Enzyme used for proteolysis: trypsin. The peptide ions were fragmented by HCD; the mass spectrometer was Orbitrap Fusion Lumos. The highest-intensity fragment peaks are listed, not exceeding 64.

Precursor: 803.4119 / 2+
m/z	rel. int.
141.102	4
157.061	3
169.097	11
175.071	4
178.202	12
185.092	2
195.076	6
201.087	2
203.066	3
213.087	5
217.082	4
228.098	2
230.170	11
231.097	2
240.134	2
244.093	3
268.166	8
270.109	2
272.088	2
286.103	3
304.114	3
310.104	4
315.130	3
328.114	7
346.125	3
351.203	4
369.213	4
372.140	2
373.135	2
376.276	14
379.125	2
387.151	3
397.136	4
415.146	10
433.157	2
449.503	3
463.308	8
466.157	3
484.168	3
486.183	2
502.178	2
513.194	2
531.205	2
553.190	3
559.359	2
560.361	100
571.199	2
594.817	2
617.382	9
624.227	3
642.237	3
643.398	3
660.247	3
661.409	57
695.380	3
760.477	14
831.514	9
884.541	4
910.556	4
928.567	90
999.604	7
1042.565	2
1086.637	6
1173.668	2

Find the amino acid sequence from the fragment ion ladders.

For the precursor at m/z 803.4119 in charge state 2+, the neutral mass is 1604.809 Da.

y ladder, starting at 19.018 for water plus a proton, read from the C-terminus:
y1 376.276: +357.258 = K(+229.16)
y2 463.308: +87.032 = S
y3 560.361: +97.053 = P
y4 661.409: +101.048 = T
y5 760.477: +99.068 = V
y6 831.514: +71.037 = A
y7 928.567: +97.053 = P
y8 999.604: +71.037 = A
y9 1086.637: +87.033 = S
y10 1173.668: +87.031 = S
What is left from the last y ion to MH+: 432.15 = an unassigned stretch

Stepping through the b ions from the N-terminus, beginning from a proton (1.007):
b2 231.097: +230.090 = possibly E + T, or M + V (order not shown)
b3 346.125: +115.028 = D
b4 433.157: +87.032 = S

Combined: <230.090>DSSSAPAVTPSK[TMT6plex]. These steps give only the mass of each gap.

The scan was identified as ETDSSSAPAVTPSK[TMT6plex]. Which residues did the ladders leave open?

230.090: ET, 230.090 by calculation
Whole peptide: calculated 1604.810 Da, measured 1604.809.

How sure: 99%
Annotation:
internal-AP-CO	141.102
internal-SS-H2O	157.061
internal-AP	169.097
internal-SS	175.071
internal-PS	185.092
internal-DS	203.066
b2-H2O	213.087
internal-TD	217.082
intact tag	230.170
b2	231.097
internal-APA	240.134
internal-PAV	268.166
internal-TDS-H2O	286.103
internal-TDS	304.114
b3-H2O	328.114
b3	346.125
internal-PAVT	369.213
y1	376.276
b4-H2O	415.146
b4	433.157
y2	463.308
b5-H2O	502.178
y3	560.361
y4-H2O	643.398
b7-H2O	660.247
y4	661.409
y5	760.477
y6	831.514
y7-H2O	910.556
y7	928.567
y8	999.604
y9	1086.637
y10	1173.668